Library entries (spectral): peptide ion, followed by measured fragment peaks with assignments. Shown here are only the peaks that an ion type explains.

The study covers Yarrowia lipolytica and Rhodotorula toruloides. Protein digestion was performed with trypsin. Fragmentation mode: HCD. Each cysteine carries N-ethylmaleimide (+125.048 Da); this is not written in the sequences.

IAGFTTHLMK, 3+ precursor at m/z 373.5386
110.070	11	imm. H
120.080	100	imm. F
129.065	6	int AG
129.101	15	y1-H2O+
130.085	20	y1-NH3+
147.112	25	y1+
157.132	32	a2+
177.101	61	int GF-CO
185.127	13	b2+
205.096	10	int GF
221.127	6	int FT-CO
223.154	5	int HL-CO
231.112	4	int FT-H2O
239.113	8	int TH
249.122	4	int FT
251.149	13	int HL
260.140	4	y2-H2O+
276.133	4	int AGF
278.152	18	y2+
288.133	4	int GFT-H2O
306.143	3	int GFT
315.174	4	y5++
322.150	5	int TTH-H2O
340.160	20	int TTH
352.196	15	int THL
356.692	6	y6-H2O++
365.698	11	y6++
382.189	3	int HLM
391.236	18	y3+
430.226	5	y7-H2O++
439.232	17	y7++
453.244	22	int TTHL
458.738	12	y8-H2O++
467.743	24	y8++
483.237	4	int THLM
503.261	12	y9++
528.295	23	y4+
629.342	43	y5+
700.376	3	a7+
712.379	7	y6-H2O+
728.370	8	b7+
730.390	82	y6+
877.456	13	y7+
934.479	14	y8+
Est. probability: 99%

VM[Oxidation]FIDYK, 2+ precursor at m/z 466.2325
120.080	6	imm. F
129.101	25	y1-H2O+
130.085	9	y1-NH3+
136.075	10	imm. Y
147.112	24	y1+
183.112	21	b2-CH4SO+
233.163	9	int FI-CO
247.110	47	b2+
261.158	5	int FI
267.114	4	int M[Oxidation]F-CO
292.164	10	y2-H2O+
293.149	3	y2-NH3+
295.110	5	int M[Oxidation]F
310.175	100	y2+
330.182	2	b3-CH4SO+
376.185	24	int FID
384.699	12	y6-CH4SO++
394.178	13	b3+
407.192	2	y3-H2O+
416.699	6	y6++
425.202	28	y3+
434.233	19	p-CH4SO++
479.268	2	a4+
507.259	2	b4+
523.221	13	int M[Oxidation]FID
538.286	16	y4+
539.247	3	int FIDY
558.291	17	b5-CH4SO+
622.289	6	b5+
667.342	2	y5-H2O+
685.354	92	y5+
768.390	30	y6-CH4SO+
814.384	2	y6-H2O+
832.389	40	y6+
Est. probability: 99%

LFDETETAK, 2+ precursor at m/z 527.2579
120.080	23	imm. F
129.101	6	y1-H2O+
130.085	3	y1-NH3+
147.111	5	y1+
233.163	56	a2+
261.158	16	b2+
319.196	5	y3+
376.185	4	b3+
448.239	2	y4+
461.711	3	y8-H2O++
470.717	5	y8++
518.256	5	p-H2O++
549.288	8	y5+
660.318	2	y6-H2O+
678.329	11	y6+
775.342	5	y7-H2O+
793.355	100	y7+
922.414	2	y8-H2O+
940.424	34	y8+
Est. probability: 99%

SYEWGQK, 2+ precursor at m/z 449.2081
129.102	5	y1-H2O+
130.086	2	y1-NH3+
136.075	8	imm. Y
147.112	4	y1+
159.091	2	imm. W
186.087	2	int GQ
223.107	100	a2+
251.102	14	b2+
257.160	2	y2-H2O+
258.144	3	y2-NH3+
265.118	2	int YE-CO
275.171	2	y2+
288.134	1	int EW-CO
293.113	2	int YE
298.118	4	int EW-H2O
315.165	2	y3-NH3+
316.129	2	int EW
332.192	14	y3+
372.166	4	int WGQ
380.145	3	b3+
405.692	3	y6++
518.272	26	y4+
629.303	15	y5-H2O+
630.288	3	y5-NH3+
647.314	56	y5+
810.376	6	y6+
Est. probability: 99%

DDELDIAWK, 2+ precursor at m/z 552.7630
129.102	9	y1-H2O+
130.086	9	y1-NH3+
147.112	20	y1+
159.091	11	imm. W
203.066	49	a2+
231.060	76	b2+
333.191	53	y2+
342.092	10	b3-H2O+
360.103	51	b3+
404.228	48	y3+
486.241	9	y8-H2O++
517.313	28	y4+
632.340	100	y5+
745.423	97	y6+
856.454	15	y7-H2O+
874.465	78	y7+
Est. probability: 99%